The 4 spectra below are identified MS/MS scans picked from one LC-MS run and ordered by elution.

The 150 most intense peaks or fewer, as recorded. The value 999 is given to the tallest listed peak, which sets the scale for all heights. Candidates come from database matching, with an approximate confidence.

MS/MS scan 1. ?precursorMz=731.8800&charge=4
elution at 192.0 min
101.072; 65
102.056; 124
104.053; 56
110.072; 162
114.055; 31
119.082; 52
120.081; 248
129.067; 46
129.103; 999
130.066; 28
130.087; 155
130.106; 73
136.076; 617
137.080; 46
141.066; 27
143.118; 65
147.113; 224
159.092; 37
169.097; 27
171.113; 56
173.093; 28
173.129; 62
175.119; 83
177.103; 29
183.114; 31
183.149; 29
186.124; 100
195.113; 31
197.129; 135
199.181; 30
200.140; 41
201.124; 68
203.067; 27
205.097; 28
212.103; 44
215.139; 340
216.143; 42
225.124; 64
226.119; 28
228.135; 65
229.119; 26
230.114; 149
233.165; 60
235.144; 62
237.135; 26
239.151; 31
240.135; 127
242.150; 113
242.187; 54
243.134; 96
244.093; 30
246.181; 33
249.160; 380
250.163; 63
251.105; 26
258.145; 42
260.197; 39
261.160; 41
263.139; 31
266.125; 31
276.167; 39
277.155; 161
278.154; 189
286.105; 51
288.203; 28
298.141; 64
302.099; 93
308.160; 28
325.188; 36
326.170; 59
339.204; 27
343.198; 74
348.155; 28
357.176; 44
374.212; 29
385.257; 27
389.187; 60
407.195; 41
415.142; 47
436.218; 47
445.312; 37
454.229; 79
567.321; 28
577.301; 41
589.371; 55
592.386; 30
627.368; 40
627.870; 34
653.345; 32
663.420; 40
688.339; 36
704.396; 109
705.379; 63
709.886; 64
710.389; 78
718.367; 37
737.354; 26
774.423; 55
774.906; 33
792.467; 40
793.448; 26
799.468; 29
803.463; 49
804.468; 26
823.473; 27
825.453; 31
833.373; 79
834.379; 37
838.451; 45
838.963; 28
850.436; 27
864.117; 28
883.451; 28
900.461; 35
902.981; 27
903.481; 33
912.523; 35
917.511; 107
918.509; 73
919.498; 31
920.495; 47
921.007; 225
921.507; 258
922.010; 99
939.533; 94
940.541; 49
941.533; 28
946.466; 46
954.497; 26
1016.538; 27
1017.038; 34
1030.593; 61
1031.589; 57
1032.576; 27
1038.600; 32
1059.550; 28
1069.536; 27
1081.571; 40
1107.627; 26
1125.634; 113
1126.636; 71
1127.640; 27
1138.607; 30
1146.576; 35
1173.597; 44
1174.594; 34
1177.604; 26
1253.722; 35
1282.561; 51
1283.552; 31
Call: IYVASVHQDLSDDDIKSVFEAFGKIK (0.90)
Elemental formula: C133H206N32O42
Error: -2.0 ppm
Explained intensity: 42%
Bonds covered: 13 of 25
Protein match: Poly(U)-binding-splicing factor PUF60 (PUF60, Q9UHX1)
Assigned peaks: y1 +K at 147.113; y2 +I at 260.197; y4 +GK at 445.312; y5 +F at 592.386; y6 +A at 663.420; y7 +E at 792.467; y8 +F at 939.533; y9 +V at 1038.600; y10 +S at 1125.634; y11 +K at 1253.722; y11++ at 627.368; y20++ at 1146.576; y23+++ +ASV at 850.436; y24+++ +V at 883.451; b2 +IY at 277.155; y1-H2O at 129.103; y1-NH3 at 130.087; y2-H2O at 242.187; y10-H2O at 1107.627; y19-NH3++ at 1069.536; a2 at 249.160; internal-VAS-H2O at 240.135; internal-VAS at 258.145; internal-FEA at 348.155; internal-QDL at 357.176; imm(Q) at 101.072; imm(E) at 102.056; imm(H) at 110.072; imm(F) at 120.081; imm(Y) at 136.076; y1-H2O 13C at 130.106; imm(Y) 13C at 137.080; a2 13C at 250.163; y11++ 13C at 627.870; y8 13C at 940.541; y10 13C at 1126.636; y10 13C2 at 1127.640

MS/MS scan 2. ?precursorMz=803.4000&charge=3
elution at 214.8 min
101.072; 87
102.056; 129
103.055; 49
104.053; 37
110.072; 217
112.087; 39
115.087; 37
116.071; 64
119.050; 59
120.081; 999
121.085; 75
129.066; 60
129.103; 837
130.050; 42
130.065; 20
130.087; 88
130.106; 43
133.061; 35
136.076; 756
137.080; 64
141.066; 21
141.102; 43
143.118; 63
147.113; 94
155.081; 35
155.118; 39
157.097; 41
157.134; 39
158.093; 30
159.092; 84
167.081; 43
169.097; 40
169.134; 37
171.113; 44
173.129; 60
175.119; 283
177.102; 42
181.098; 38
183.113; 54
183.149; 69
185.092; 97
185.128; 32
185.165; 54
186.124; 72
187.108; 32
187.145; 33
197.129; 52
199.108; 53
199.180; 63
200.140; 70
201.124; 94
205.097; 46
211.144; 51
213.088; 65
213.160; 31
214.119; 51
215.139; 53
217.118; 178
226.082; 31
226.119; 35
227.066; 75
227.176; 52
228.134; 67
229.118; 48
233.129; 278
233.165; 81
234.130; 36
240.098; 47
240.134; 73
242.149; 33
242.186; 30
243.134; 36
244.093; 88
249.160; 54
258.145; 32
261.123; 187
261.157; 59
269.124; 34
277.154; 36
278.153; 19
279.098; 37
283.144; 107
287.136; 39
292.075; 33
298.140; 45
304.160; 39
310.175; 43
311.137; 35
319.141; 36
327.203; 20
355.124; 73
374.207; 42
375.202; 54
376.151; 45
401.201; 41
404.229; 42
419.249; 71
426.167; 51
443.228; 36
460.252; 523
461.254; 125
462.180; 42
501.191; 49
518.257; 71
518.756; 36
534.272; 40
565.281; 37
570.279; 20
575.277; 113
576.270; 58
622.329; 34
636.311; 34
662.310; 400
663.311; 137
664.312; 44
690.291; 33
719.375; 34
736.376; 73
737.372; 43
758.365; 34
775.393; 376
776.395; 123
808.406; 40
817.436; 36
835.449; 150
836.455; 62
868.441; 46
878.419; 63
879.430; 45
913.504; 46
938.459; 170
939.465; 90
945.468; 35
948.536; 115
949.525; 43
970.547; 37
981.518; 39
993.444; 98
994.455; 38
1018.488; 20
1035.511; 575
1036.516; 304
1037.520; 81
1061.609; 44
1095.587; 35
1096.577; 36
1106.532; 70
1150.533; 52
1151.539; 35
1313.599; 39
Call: AKAFGFNVLFYDPYLSDGVER (0.99)
Elemental formula: C114H162N26O32
Error: -2.8 ppm
Explained intensity: 69%
Bonds covered: 15 of 20
Protein match: C-terminal-binding protein 1 (CTBP1, Q13363)
Assigned peaks: y1 +R at 175.119; y2 +E at 304.160; y4 +GV at 460.252; y5 +D at 575.277; y6 +S at 662.310; y7 +L at 775.393; y8 +Y at 938.459; y9 +P at 1035.511; y9++ at 518.257; y10 +D at 1150.533; y11 +Y at 1313.599; b2 +AK at 200.140; b6 at 622.329; b7 +N at 736.376; b8 +V at 835.449; b9 +L at 948.536; b10 +F at 1095.587; y1-NH3 at 158.093; y2-NH3 at 287.136; y4-NH3 at 443.228; y7-NH3 at 758.365; y9-NH3 at 1018.488; b2-NH3 at 183.113; b8-H2O at 817.436; b14-H2O++ at 808.406; internal-GV-CO at 129.103; internal-GV at 157.097; internal-LS-CO at 173.129; internal-FG-CO at 177.102; internal-DP-CO at 185.092; internal-VL-CO at 185.165; internal-NV-CO at 186.124; internal-LS at 201.124; internal-FG at 205.097; internal-DP at 213.088; internal-VL at 213.160; internal-NV at 214.119; internal-VE at 229.118; internal-PY-CO at 233.129; internal-YL-CO at 249.160; internal-PY at 261.123; internal-YL at 277.154; internal-YD at 279.098; internal-FY-CO at 283.144; internal-FY at 311.137; internal-GFN at 319.141; internal-NVL at 327.203; internal-PYL at 374.207; internal-YDP at 376.151; internal-KAFG at 404.229; internal-FYD at 426.167; internal-PYLSD at 576.270; imm(E) at 102.056; imm(R-NH3) at 112.087; imm(F) at 120.081; imm(Y) at 136.076; imm(F) 13C at 121.085; imm(Y) 13C at 137.080; internal-PY-CO 13C at 234.130; y4 13C at 461.254; y9++ 13C at 518.756; y6 13C at 663.311; y6 13C2 at 664.312; b7 13C at 737.372; y7 13C at 776.395; b8 13C at 836.455; y8 13C at 939.465; y9 13C at 1036.516; y9 13C2 at 1037.520; y10 13C at 1151.539

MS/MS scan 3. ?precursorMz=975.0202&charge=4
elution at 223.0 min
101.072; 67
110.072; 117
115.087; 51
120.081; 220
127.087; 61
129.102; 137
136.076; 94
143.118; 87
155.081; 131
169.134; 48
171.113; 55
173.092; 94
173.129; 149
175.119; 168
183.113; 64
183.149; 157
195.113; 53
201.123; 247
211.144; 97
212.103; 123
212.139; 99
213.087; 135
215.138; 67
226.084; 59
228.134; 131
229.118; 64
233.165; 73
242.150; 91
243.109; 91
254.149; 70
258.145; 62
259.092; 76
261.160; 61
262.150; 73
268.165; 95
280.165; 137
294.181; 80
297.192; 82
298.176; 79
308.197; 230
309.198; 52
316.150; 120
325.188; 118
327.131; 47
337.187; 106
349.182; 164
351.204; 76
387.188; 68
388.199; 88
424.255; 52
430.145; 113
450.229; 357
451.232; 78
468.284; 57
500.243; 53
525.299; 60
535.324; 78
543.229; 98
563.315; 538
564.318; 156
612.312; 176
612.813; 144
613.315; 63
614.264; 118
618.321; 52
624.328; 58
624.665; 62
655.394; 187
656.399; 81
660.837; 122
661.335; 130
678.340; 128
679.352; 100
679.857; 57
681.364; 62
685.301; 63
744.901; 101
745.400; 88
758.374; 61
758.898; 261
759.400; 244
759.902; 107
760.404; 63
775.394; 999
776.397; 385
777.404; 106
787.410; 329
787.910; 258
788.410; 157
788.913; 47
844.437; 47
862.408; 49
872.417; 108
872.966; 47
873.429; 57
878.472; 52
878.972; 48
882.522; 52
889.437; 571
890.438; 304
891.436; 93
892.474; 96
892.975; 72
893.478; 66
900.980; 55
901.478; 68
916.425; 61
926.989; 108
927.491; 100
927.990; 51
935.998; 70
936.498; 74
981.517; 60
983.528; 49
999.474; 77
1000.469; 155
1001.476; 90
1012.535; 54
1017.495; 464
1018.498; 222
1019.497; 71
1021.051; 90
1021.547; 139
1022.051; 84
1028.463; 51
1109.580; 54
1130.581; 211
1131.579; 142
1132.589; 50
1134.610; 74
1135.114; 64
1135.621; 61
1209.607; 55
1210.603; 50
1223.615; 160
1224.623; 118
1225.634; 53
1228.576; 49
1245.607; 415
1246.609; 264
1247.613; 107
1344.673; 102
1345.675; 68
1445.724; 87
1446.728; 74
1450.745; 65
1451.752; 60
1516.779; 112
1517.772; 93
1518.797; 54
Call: GGLPPLPLHPGGDQGGPPVGPLSLGLATVDIQNPDITSSR (0.99)
Elemental formula: C172H278N48O55
Error: +2.2 ppm
Explained intensity: 63%
Bonds covered: 20 of 39
Protein match: Actin nucleation-promoting factor WAS (WAS, P42768)
Assigned peaks: y1 +R at 175.119; y2 +S at 262.150; y3 +S at 349.182; y4 +T at 450.229; y5 +I at 563.315; y6 +D at 678.340; y7 +P at 775.394; y7++ at 388.199; y8 +N at 889.437; y9 +Q at 1017.495; y10 +I at 1130.581; y11 +D at 1245.607; y12 +V at 1344.673; y13 +T at 1445.724; b3 +GGL at 228.134; b4 +P at 325.188; b6 +PL at 535.324; b9 +PLH at 882.522; b16 at 1450.745; b20++ at 900.980; b25++ at 1134.610; y7-NH3 at 758.374; y8-NH3 at 872.417; y9-NH3 at 1000.469; y9-H2O++ at 500.243; y11-NH3 at 1228.576; a4 at 297.192; internal-PG-CO at 127.087; internal-GL-CO at 143.118; internal-PG at 155.081; internal-GL at 171.113; internal-AT at 173.092; internal-LS-CO at 173.129; internal-LS-H2O at 183.113; internal-LP-CO at 183.149; internal-PP at 195.113; internal-LS at 201.123; internal-LP at 211.144; internal-NP at 212.103; internal-PD at 213.087; internal-IT at 215.138; internal-DI at 229.118; internal-IQ at 242.150; internal-QN at 243.109; internal-PVG at 254.149; internal-SLG at 258.145; internal-GLP at 268.165; internal-PLS-H2O at 280.165; internal-PPV at 294.181; internal-PLS at 298.176; internal-LPP at 308.197; internal-TVD at 316.150; internal-NPD at 327.131; internal-GPPV at 351.204; internal-ATVD at 387.188; internal-PLSLG at 468.284; internal-PPLPLH at 655.394; imm(Q) at 101.072; imm(H) at 110.072; internal-LPP 13C at 309.198; y4 13C at 451.232; y5 13C at 564.318; internal-PPLPLH 13C at 656.399; y7 13C at 776.397; y7 13C2 at 777.404; y8 13C at 890.438; y8 13C2 at 891.436; b20++ 13C at 901.478; y9-NH3 13C at 1001.476; y9 13C at 1018.498; y9 13C2 at 1019.497; y10 13C at 1131.579; y10 13C2 at 1132.589; b25++ 13C at 1135.114; b25++ 13C2 at 1135.621; y11 13C at 1246.609; y11 13C2 at 1247.613; y12 13C at 1345.675; y13 13C at 1446.728; b16 13C at 1451.752

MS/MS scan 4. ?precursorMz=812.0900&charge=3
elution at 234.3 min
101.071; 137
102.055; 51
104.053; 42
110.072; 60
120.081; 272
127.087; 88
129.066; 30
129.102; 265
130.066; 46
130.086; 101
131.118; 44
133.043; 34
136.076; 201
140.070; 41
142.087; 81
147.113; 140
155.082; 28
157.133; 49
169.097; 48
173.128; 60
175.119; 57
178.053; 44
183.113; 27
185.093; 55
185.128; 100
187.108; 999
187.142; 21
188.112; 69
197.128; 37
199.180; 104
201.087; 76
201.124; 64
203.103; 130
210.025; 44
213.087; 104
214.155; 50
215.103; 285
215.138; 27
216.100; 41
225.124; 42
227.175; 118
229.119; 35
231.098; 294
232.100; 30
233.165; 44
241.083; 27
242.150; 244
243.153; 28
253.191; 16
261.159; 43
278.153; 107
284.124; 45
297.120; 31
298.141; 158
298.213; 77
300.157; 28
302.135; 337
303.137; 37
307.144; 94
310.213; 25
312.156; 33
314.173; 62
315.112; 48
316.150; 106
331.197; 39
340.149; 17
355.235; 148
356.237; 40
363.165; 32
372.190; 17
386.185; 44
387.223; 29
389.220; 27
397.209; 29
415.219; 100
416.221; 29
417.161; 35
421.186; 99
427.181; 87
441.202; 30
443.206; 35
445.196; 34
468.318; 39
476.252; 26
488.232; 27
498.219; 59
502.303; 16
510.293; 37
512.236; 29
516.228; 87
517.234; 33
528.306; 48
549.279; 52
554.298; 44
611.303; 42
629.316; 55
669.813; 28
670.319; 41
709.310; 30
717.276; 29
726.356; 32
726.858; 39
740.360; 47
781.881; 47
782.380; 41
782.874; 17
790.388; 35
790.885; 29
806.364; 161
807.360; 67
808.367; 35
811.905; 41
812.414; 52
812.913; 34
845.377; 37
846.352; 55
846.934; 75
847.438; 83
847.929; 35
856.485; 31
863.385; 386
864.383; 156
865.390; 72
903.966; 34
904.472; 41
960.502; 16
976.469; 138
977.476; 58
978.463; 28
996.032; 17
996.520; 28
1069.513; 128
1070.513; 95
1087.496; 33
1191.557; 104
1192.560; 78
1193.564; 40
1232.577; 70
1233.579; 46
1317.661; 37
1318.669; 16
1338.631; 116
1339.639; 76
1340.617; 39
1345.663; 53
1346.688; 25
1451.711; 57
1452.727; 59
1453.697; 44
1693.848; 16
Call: DVTEALILQLFSQIGPC[Carbamidomethyl]KNC[Carbamidomethyl]K (0.99)
Elemental formula: C106H176N28O33S2
Error: +3.5 ppm
Explained intensity: 75%
Bonds covered: 18 of 20
Protein match: Cytotoxic granule associated RNA binding protein TIA1 (TIA1, P31483)
Assigned peaks: y1 +K at 147.113; y2 +C[Carbamidomethyl] at 307.144; y3 +N at 421.186; y4 +K at 549.279; y5 +C[Carbamidomethyl] at 709.310; y6 +P at 806.364; y7 +G at 863.385; y8 +I at 976.469; y10 +SQ at 1191.557; y11 +F at 1338.631; y11++ at 669.813; y12 +L at 1451.711; y12++ at 726.356; y13++ +Q at 790.388; y14++ +L at 846.934; b2 +DV at 215.103; b3 +T at 316.150; b4 +E at 445.196; b5 +A at 516.228; b6 +L at 629.316; y1-H2O at 129.102; y1-NH3 at 130.086; y7-NH3 at 846.352; y9-NH3 at 1087.496; y13-NH3++ at 781.881; b3-H2O at 298.141; b4-H2O at 427.181; b5-H2O at 498.219; b6-H2O at 611.303; a2 at 187.108; a5 at 488.232; internal-GP-CO at 127.087; internal-GP at 155.082; internal-AL-CO at 157.133; internal-VT-CO at 173.128; internal-VT-H2O at 183.113; internal-AL at 185.128; internal-LI-CO at 199.180; internal-EA at 201.087; internal-VT at 201.124; internal-TE-CO at 203.103; internal-TE-H2O at 213.087; internal-LQ-CO at 214.155; internal-SQ at 216.100; internal-LI at 227.175; internal-TE at 231.098; internal-LF-CO at 233.165; internal-LQ at 242.150; internal-LF at 261.159; internal-TEA-H2O at 284.124; internal-ALI at 298.213; internal-TEA at 302.135; internal-EAL at 314.173; internal-GPC[Carbamidomethyl] at 315.112; internal-ILQ at 355.235; internal-FSQ at 363.165; internal-PC[Carbamidomethyl]K at 386.185; internal-QLF at 389.220; internal-TEAL at 415.219; internal-GPC[Carbamidomethyl]K at 443.206; internal-LILQ at 468.318; internal-QLFS at 476.252; internal-LQLF at 502.303; imm(Q) at 101.071; imm(E) at 102.055; imm(F) at 120.081; imm(C(cam)) at 133.043; a2 13C at 188.112; internal-TE 13C at 232.100; internal-LQ 13C at 243.153; internal-TEA 13C at 303.137; internal-ILQ 13C at 356.237; internal-TEAL 13C at 416.221; b5 13C at 517.234; y11++ 13C at 670.319; y12++ 13C at 726.858; y13-NH3++ 13C at 782.380; y13++ 13C at 790.885; y6 13C at 807.360; y6 13C2 at 808.367; y14++ 13C at 847.438; y7 13C at 864.383; y7 13C2 at 865.390; y8 13C at 977.476; y10 13C at 1192.560; y10 13C2 at 1193.564; y11 13C at 1339.639

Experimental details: In terms of species, the sample is from Homo sapiens. The protein sample was treated with trypsin for digestion. Precursors were fragmented using HCD.